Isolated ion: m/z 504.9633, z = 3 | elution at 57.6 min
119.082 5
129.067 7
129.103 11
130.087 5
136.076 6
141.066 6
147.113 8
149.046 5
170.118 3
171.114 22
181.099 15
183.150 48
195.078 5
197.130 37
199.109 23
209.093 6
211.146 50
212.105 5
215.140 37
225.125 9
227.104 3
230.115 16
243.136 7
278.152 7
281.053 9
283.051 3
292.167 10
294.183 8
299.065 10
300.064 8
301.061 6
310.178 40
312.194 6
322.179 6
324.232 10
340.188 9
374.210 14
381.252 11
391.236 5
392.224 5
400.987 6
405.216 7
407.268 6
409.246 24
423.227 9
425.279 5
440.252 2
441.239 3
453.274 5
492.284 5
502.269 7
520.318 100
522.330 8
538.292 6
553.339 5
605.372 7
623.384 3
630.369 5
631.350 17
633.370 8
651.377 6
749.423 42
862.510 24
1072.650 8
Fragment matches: y1-H2O = 129.103; y1-NH3 = 130.087; imm(Y) = 136.076; y1 = 147.113; int. PT-CO = 171.114; int. PT-H2O = 181.099; int. LP-CO = 183.150; int. PT = 199.109; int. LP = 211.146; int. TQ-H2O = 212.105; a2 = 215.140; b2-H2O = 225.125; int. TQ = 230.115; b2 = 243.136; y2-H2O = 292.167; y2 = 310.178; a3 = 312.194; b3-H2O = 322.179; int. PLI = 324.232; b3 = 340.188; int. PLY = 374.210; int. LPTP = 409.246; b4-H2O = 423.227; int. TPLI = 425.279; int. ITQP = 440.252; b4 = 441.239; int. QPLY = 502.269; y4 = 520.318; int. PTPLI = 522.330; b5 = 538.292; int. PLITQ = 553.339; a6 = 623.384; y5-NH3 = 631.350; b6-H2O = 633.370; b6 = 651.377; y6 = 749.423; y7 = 862.510; y9 = 1072.650
Suggested sequence: ELPTPLITQPLYK
Confidence: firm
Elemental formula: C72H117N15O20
Calculated monoisotopic mass: 1511.8599 Da
Precursor error: +5.4 ppm
Share of listed intensity explained: 77%
Backbone bonds with an ion: 9 of 12
From protein: Rho GTPase-activating protein SYDE1 (SYDE1, Q6ZW31)
Residues: 481-493
Protein's organism: Homo sapiens
Measured neutral mass: 1511.868 Da

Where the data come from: Sample origin: Homo sapiens. Protease: trypsin. Dissociation method: HCD.